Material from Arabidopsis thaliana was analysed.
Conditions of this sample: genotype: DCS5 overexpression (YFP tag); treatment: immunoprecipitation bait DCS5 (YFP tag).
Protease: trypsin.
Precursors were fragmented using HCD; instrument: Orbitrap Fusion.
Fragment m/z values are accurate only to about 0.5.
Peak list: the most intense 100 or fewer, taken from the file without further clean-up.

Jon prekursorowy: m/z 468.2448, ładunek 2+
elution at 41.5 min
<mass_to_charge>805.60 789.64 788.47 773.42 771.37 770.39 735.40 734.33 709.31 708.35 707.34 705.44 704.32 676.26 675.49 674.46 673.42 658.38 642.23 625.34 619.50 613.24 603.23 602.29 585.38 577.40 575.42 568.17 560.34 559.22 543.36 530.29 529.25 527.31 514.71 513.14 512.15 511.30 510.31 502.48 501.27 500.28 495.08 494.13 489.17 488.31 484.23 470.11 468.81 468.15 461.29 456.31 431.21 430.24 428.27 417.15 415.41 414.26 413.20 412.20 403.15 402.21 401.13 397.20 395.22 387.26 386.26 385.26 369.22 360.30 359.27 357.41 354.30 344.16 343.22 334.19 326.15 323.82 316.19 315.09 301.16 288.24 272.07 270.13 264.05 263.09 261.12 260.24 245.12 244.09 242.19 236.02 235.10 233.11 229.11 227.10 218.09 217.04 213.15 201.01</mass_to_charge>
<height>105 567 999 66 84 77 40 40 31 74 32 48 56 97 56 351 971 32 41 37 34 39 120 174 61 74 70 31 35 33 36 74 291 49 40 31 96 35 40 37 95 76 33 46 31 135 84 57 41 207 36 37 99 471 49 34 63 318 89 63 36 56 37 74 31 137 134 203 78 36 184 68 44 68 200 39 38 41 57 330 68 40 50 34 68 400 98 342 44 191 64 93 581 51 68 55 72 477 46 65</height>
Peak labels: a2+ = 235.10, y2-H2O+ = 242.19, y2+ = 260.24, b2+ = 263.09, b3+ = 334.19, y3+ = 359.27, y3+ 13C = 360.30, b4-H2O+ = 430.24, y4+ = 488.31, y4+ 13C = 489.17, b5-H2O+ = 559.22, y5-NH3+ = 585.38, y5+ = 602.29, y6+ = 673.42, y6+ 13C = 674.46, b6+ = 676.26, y7-H2O+ = 770.39, b7-H2O+ or y7-NH3+ = 771.37, y7+ = 788.47, y7+ 13C = 789.64
Putative peptide: FDANEVIK
Confidence in the match: confident, 99%
Matched intensity: 47%; Bond coverage: 6 of 7; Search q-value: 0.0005; Measured neutral mass: 934.475 Da; Order not fixed by the main ion series: I7-K8